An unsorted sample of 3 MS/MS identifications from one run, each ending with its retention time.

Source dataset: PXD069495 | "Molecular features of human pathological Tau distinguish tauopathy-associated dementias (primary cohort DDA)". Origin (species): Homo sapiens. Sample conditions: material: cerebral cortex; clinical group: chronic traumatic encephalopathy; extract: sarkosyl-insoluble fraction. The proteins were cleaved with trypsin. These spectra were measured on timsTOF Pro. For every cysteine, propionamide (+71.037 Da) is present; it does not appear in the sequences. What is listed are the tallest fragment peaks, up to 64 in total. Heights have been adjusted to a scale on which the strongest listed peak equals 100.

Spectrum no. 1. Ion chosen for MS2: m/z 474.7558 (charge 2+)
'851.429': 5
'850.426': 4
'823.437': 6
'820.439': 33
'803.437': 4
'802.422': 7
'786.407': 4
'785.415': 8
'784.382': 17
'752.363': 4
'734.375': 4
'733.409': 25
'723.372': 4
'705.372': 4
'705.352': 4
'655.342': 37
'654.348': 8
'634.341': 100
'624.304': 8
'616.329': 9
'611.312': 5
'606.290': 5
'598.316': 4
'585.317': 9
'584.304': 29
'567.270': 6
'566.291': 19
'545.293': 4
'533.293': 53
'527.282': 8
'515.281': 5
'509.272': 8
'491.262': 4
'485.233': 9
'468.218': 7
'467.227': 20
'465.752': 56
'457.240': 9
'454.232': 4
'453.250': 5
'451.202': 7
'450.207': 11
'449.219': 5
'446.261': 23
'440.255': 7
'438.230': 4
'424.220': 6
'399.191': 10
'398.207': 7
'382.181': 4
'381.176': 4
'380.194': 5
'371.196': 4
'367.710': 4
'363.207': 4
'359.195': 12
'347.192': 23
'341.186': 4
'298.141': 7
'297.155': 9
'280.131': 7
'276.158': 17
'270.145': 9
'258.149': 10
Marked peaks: y_2 = 276.158, y_3 = 347.192, y_4 = 446.261, y_5 = 533.293, y_6 = 634.341, y_7 = 733.409, y_8 = 820.439, y_5-H2O = 515.281, y_6-H2O = 616.329, b_3-H2O = 297.155, b_3-NH3 = 298.141, b_4-H2O = 398.207, b_4-NH3 = 399.191, b_5-H2O = 485.233, b_6-H2O = 584.304, b_7-H2O = 655.342, b_8-H2O = 784.382, precursor-H2O²⁺ = 465.752, int. TSVA = 359.195
What it could be:
1) QSVTSVAEK	near certain, 99%
RT: 38.7 min

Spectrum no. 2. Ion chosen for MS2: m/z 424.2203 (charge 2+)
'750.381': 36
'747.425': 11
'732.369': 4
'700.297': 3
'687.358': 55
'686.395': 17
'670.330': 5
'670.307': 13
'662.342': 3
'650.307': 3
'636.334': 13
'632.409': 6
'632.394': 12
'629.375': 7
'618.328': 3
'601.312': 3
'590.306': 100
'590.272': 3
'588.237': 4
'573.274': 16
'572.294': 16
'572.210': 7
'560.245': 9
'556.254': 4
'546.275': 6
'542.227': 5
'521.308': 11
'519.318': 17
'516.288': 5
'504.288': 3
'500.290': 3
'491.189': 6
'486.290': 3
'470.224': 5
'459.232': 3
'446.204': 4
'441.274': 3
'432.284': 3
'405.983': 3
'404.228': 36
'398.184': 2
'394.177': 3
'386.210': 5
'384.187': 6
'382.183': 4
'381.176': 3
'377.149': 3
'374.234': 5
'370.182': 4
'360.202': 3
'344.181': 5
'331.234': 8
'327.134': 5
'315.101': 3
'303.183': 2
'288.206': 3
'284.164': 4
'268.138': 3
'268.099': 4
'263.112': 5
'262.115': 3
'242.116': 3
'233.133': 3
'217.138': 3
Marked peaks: y_3 = 374.234, y_4 = 521.308, y_5 = 636.334, y_6 = 750.381, b_3 = 327.134, b_5 = 588.237, y_4-NH3 = 504.288, y_5-H2O = 618.328, y_6-H2O = 732.369, a_5 = 560.245
What it could be:
1) PNDFNLK	very likely, 95%
RT: 28.1 min

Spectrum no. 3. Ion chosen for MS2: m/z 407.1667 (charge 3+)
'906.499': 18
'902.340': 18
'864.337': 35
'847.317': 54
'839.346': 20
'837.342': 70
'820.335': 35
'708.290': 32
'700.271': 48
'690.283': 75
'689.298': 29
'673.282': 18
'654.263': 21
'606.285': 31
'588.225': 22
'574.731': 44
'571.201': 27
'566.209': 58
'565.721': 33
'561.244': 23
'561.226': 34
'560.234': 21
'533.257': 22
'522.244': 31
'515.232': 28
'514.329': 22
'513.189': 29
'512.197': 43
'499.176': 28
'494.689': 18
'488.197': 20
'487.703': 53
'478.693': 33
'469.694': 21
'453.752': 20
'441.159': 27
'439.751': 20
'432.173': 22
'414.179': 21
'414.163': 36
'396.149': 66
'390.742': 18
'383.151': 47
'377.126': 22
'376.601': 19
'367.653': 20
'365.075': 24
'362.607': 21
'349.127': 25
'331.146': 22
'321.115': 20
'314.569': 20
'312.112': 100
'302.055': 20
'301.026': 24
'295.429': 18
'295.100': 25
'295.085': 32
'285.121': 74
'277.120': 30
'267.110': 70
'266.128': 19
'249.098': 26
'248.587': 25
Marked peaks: y_2 = 285.121, y_3 = 414.163, y_4 = 561.226, y_5 = 708.290, y_6 = 837.342, y_7²⁺ = 487.703, y_8²⁺ = 574.731, b_3 = 383.151, b_4 = 512.197, y_2-H2O = 267.110, y_3-H2O = 396.149, y_5-H2O = 690.283, y_7-H2O²⁺ = 478.693, y_8-H2O²⁺ = 565.721, int. HEF = 414.179, int. CHE = 441.159, int. HEFF = 561.244, int. CHEF = 588.225
What it could be:
1) ACHEFFEHE	near certain, 99%
RT: 24.0 min